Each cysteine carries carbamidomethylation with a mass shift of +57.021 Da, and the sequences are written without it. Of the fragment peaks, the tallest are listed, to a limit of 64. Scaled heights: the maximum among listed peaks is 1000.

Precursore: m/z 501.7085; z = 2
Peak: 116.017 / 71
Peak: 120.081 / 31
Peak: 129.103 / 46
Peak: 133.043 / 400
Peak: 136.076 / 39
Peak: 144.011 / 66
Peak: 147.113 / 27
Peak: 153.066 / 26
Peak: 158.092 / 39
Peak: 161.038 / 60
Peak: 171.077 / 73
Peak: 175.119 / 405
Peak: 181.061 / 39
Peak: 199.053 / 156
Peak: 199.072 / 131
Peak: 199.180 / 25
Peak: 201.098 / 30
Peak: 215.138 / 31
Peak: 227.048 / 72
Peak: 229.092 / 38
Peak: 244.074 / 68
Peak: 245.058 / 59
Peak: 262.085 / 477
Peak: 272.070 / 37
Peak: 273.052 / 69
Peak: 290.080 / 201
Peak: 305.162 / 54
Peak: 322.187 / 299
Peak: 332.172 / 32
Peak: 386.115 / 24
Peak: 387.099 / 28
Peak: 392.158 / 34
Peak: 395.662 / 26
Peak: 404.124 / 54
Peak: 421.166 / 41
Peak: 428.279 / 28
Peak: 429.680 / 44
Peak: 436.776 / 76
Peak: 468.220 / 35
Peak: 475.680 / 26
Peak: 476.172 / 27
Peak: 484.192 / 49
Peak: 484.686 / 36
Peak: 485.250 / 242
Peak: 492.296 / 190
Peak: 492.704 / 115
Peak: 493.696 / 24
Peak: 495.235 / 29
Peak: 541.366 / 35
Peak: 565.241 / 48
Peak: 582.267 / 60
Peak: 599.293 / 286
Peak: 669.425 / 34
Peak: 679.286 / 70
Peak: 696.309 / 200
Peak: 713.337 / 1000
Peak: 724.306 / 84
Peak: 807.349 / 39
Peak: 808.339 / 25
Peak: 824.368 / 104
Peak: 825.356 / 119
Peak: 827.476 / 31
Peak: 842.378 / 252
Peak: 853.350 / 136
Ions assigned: 175.119 [y(1) +R], 322.187 [y(2) +F], 485.250 [y(3) +Y], 599.293 [y(4) +N], 713.337 [y(5) +N], 842.378 [y(6) +E], 290.080 [b(2) +CE], 404.124 [b(3) +N], 158.092 [y(1)-NH3], 305.162 [y(2)-NH3], 468.220 [y(3)-NH3], 582.267 [y(4)-NH3], 696.309 [y(5)-NH3], 824.368 [y(6)-H2O], 825.356 [y(6)-NH3], 272.070 [b(2)-H2O], 386.115 [b(3)-H2O], 387.099 [b(3)-NH3], 133.043 [a(1)], 262.085 [a(2)], 492.704 [prec-H2O(2+)], 201.098 [internal NN-CO], 229.092 [internal NN], 392.158 [internal NNY], 120.081 [imm(F)], 136.076 [imm(Y)]
Suggested sequence: CENNYFR
Reliability: secure
Modified residues: only the fixed ones
Formula: C42H59N13O14S
Monoisotopic mass: 1001.4025 Da
Error: -0.1 ppm
Explained intensity: 68%
Bond coverage: 6 of 6
Order not shown by the fragments: none

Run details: The sample: run type: standard. Which fragmentation method? HCD. Material: synthetic peptides.